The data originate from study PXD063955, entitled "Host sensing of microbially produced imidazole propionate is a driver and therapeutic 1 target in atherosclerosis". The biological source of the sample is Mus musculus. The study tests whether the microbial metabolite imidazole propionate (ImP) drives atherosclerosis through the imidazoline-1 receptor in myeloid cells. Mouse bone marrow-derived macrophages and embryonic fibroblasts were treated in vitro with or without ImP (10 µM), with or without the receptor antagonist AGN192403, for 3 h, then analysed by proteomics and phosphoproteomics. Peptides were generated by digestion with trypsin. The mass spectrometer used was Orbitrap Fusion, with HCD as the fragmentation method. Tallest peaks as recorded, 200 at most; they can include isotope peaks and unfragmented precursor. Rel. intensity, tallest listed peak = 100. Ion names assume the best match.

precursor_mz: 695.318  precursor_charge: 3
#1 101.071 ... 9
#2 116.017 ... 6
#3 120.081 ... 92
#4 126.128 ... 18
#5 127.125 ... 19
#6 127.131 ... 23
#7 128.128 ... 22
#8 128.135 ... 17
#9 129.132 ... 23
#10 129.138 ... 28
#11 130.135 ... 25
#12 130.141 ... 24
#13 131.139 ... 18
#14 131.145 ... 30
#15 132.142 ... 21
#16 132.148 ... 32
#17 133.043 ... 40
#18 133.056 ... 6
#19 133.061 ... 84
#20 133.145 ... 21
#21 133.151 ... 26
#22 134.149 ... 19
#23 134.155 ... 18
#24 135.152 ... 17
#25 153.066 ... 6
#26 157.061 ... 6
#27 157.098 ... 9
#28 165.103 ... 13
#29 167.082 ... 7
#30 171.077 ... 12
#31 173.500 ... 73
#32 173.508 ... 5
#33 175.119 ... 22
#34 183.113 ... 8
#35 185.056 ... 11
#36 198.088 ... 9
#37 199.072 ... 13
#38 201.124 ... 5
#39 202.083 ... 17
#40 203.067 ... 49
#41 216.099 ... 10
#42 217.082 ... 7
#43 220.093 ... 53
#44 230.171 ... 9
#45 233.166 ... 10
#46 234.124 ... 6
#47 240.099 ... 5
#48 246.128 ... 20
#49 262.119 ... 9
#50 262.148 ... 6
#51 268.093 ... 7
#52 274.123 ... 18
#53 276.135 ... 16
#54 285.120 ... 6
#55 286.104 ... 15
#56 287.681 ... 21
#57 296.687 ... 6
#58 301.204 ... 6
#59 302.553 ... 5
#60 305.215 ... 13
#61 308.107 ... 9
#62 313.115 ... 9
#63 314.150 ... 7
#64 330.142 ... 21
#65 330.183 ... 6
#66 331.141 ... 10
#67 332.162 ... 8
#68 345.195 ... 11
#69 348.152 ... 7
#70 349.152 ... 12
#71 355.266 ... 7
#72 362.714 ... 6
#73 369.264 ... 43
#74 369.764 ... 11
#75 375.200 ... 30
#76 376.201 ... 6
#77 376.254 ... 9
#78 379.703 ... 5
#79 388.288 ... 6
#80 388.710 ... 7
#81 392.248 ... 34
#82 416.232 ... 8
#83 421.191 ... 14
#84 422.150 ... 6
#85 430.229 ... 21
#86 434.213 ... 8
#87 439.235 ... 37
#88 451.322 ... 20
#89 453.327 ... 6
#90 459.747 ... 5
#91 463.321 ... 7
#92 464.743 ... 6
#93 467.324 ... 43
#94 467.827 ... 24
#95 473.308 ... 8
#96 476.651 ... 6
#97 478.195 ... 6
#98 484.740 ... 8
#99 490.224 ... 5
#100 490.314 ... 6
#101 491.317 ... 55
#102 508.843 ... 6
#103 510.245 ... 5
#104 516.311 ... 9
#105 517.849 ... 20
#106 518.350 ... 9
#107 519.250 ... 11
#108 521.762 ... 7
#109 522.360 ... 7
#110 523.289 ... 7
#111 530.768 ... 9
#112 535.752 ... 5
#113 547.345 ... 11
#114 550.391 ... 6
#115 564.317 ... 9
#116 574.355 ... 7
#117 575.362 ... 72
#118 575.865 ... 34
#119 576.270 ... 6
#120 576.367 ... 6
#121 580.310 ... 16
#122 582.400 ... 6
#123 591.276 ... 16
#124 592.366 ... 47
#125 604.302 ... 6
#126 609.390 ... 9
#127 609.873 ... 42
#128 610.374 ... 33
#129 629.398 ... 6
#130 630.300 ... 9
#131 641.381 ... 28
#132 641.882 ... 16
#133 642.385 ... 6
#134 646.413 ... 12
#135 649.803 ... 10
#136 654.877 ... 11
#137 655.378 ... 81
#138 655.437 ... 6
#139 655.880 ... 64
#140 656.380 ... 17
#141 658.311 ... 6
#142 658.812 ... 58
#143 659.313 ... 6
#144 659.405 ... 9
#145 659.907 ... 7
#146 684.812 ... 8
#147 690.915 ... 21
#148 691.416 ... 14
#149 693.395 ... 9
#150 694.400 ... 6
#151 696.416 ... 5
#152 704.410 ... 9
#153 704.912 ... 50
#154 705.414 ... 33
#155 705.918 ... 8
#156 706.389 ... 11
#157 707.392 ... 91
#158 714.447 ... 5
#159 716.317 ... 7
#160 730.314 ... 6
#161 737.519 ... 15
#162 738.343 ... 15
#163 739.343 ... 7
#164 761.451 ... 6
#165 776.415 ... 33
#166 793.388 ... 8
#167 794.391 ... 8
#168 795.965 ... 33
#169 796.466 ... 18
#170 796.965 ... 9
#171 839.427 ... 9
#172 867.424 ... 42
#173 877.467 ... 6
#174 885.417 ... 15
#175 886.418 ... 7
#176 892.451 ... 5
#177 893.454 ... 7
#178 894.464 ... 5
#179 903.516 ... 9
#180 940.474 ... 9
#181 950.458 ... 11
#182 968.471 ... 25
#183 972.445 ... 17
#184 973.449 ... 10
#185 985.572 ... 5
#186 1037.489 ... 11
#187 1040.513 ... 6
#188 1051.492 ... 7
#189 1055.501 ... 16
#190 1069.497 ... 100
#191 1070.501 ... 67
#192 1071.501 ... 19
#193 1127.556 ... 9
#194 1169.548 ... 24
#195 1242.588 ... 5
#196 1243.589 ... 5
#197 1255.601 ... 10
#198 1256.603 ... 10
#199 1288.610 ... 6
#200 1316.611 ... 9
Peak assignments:
220.093 y2 +SN
348.152 y3 +Q
392.248 b1 +(tmtpro)-S
491.317 b2 +V
592.366 b3 +T
707.392 b4 +D
867.424 b5 +C(cam)
968.471 b6 +T
1055.501 b7 +S
1169.548 b8 +N
1316.611 b9 +F
202.083 y2-H2O
203.067 y2-NH3
330.142 y3-H2O
478.195 y4-NH3
591.276 y5-NH3
473.308 b2-H2O
574.355 b3-H2O
950.458 b6-H2O
1037.489 b7-H2O
463.321 a2
839.427 a5
940.474 a6
331.141 int(SNF-H2O)
349.152 int(SNF)
421.191 int(FC(cam)L)
422.150 int(NFC(cam))
101.071 Imm-Q
120.081 Imm-F
133.043 Imm-C(cam)
305.215 whole tag
126.128 reporter
127.125 reporter
127.131 reporter
128.128 reporter
128.135 reporter
129.132 reporter
129.138 reporter
130.135 reporter
130.141 reporter
131.139 reporter
131.145 reporter
132.142 reporter
132.148 reporter
133.145 reporter
133.151 reporter
134.149 reporter
134.155 reporter
135.152 reporter
Likeliest peptide: (tmtpro)-SVTDC(cam)TSNFC(cam)LFQSN (0.99)
PTMs: a TMTpro tag on the N-terminus, carbamidomethylation on C5 and carbamidomethylation on C10
Monoisotopic mass: 2082.9311 Da
Cleavages seen: 11 of 14
Source protein: Serotransferrin (TF, Q29443)
Protein positions: 637-651
Neutral mass: 2082.932 Da
Termini: one end was not made by the enzyme
Order not fixed by the main ion series: C10-F12, S14-N15